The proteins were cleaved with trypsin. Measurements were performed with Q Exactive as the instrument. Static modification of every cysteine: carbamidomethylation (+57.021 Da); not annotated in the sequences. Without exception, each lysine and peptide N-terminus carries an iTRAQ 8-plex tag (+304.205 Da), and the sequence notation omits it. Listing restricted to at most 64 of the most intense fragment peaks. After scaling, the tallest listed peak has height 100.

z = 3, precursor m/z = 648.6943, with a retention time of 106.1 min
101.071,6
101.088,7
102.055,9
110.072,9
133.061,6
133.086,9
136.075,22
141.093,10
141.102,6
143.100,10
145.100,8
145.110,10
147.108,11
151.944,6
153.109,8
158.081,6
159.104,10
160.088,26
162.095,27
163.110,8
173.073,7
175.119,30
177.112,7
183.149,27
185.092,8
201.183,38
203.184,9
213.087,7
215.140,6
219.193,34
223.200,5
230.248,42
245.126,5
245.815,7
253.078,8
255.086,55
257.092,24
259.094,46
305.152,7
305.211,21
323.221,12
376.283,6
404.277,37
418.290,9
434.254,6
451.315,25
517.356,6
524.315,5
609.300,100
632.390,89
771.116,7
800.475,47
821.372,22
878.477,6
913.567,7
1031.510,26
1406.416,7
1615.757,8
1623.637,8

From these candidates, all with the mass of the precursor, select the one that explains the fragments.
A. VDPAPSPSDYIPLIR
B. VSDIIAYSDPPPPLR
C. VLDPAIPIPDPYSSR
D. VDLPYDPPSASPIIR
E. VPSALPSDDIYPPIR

C, VLDPAIPIPDPYSSR. For the b and y ions, the match counts are 2 for A, 3 for B, 10 for C, 3 for D and 2 for E.

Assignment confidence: very strong
Ions assigned:
136.075 → immonium Y
175.119 → y1
245.126 → y2-NH3
305.152 → y5++
305.211 → tag ion
376.283 → a1
404.277 → b1
517.356 → b2
609.300 → y5
632.390 → b3
800.475 → b5
821.372 → y7
913.567 → b6
1031.510 → y9